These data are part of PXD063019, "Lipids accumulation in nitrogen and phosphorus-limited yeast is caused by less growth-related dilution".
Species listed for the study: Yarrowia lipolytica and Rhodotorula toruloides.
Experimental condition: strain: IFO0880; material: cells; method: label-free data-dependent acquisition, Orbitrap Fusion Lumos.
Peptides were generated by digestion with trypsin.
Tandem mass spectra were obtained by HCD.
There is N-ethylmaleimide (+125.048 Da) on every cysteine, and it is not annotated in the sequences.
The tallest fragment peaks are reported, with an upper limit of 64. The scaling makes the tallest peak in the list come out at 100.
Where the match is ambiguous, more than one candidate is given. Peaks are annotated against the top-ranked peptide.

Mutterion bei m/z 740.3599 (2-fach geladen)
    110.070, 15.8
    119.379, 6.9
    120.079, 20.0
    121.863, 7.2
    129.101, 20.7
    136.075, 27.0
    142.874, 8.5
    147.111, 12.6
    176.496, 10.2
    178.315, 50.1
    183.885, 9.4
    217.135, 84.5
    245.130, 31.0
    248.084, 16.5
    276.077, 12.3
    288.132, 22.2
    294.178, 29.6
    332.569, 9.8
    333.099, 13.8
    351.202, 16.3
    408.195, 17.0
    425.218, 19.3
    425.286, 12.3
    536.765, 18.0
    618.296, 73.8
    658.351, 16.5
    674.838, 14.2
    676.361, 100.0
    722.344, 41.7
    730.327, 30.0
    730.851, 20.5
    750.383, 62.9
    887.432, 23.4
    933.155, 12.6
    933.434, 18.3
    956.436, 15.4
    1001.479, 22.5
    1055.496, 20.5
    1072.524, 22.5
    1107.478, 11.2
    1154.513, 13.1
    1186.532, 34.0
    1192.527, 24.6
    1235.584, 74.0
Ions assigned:
y1 +K 147.111
y2 +F 294.178
y3 +M 425.218
y6 +PEV 750.383
y7 +H 887.432
y8 +N 1001.479
y9 +A 1072.524
y9 2+ 536.765
y10 +Y 1235.584
y10 2+ 618.296
y11 2+ +I 674.838
b2 +MI 245.130
b3 +Y 408.195
b6 +ANH 730.327
b8 +PE 956.436
b9 +V 1055.496
b10 +M 1186.532
y1-H2O 129.101
a2 217.135
immonium H 110.070
immonium F 120.079
immonium Y 136.075
Call: MIYANHPEVMFK [99%]
PTMs: none | Formula: C68H102N16O17S2 | Calculated mass: 1478.7050 Da | Intensity explained: 60% | Bonds covered: 10 of 11 | From protein: Amino acid permease (FGENESH: predicted gene_15.189, A0A0K3CQR4) | Position in protein: 446-457 | Organism: Rhodotorula toruloides | Residues the ladder does not order: P7-E8